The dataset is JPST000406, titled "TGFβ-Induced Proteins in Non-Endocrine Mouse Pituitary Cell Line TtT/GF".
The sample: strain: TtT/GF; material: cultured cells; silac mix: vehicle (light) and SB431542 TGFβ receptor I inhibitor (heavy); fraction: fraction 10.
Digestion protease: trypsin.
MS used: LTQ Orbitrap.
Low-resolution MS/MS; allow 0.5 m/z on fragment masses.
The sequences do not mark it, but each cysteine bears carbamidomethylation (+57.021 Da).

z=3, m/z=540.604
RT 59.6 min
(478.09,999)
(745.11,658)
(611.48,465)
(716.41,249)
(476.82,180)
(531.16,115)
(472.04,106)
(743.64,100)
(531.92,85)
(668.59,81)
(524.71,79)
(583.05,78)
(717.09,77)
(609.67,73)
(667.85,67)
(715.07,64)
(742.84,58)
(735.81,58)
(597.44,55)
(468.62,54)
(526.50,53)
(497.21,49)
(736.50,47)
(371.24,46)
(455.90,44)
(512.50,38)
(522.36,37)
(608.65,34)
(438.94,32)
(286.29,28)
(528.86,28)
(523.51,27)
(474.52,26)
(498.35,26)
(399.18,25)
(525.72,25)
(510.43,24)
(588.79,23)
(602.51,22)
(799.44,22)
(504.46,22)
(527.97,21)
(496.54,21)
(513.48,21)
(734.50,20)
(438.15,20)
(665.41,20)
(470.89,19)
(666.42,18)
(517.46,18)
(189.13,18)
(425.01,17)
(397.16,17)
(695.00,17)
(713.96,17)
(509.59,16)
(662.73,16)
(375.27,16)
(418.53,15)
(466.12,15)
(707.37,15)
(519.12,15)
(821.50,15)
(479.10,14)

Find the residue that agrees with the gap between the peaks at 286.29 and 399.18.
Observed 112.89, residue mass 113.08, matched to leucine or isoleucine (L/I).

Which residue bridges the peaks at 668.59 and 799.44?
The interval measures 130.85 and matches methionine (M), residue mass 131.04.

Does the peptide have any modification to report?
The answer is yes: a heavy SILAC label on R15.

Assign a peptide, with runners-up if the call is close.
MGPLGLDHMASSIER(+6.02) [99%]

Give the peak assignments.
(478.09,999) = y13+++
(745.11,658) = y14++
(611.48,465) = y11++
(716.41,249) = y13++
(476.82,180) = b9++
(531.16,115) = n/a
(472.04,106) = y13-H2O+++
(743.64,100) = n/a
(531.92,85) = n/a
(668.59,81) = y6+
(524.71,79) = n/a
(583.05,78) = y10++
(717.09,77) = n/a
(609.67,73) = n/a
(667.85,67) = n/a
(715.07,64) = n/a
(742.84,58) = n/a
(735.81,58) = n/a
(597.44,55) = y5+
(468.62,54) = n/a
(526.50,53) = y9++
(497.21,49) = n/a
(736.50,47) = n/a
(371.24,46) = n/a
(455.90,44) = n/a
(512.50,38) = b10++
(522.36,37) = n/a
(608.65,34) = n/a
(438.94,32) = n/a
(286.29,28) = b3+
(528.86,28) = n/a
(523.51,27) = n/a
(474.52,26) = n/a
(498.35,26) = n/a
(399.18,25) = b4+
(525.72,25) = n/a
(510.43,24) = y4+
(588.79,23) = n/a
(602.51,22) = n/a
(799.44,22) = y7+
(504.46,22) = n/a
(527.97,21) = n/a
(496.54,21) = n/a
(513.48,21) = n/a
(734.50,20) = n/a
(438.15,20) = n/a
(665.41,20) = n/a
(470.89,19) = n/a
(666.42,18) = n/a
(517.46,18) = n/a
(189.13,18) = n/a
(425.01,17) = n/a
(397.16,17) = n/a
(695.00,17) = n/a
(713.96,17) = n/a
(509.59,16) = n/a
(662.73,16) = n/a
(375.27,16) = n/a
(418.53,15) = n/a
(466.12,15) = n/a
(707.37,15) = n/a
(519.12,15) = n/a
(821.50,15) = n/a
(479.10,14) = n/a

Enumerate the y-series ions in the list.
y4, y5, y6, y7, y9, y10, y11, y13 and y14.

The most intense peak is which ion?
It is y13+++ at m/z 478.09: the last 13 residues (PLGLDHMASSIER), charge 3+.

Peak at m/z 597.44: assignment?
At m/z 597.44: y5+, corresponding to the last 5 residues (SSIER), charge 1+.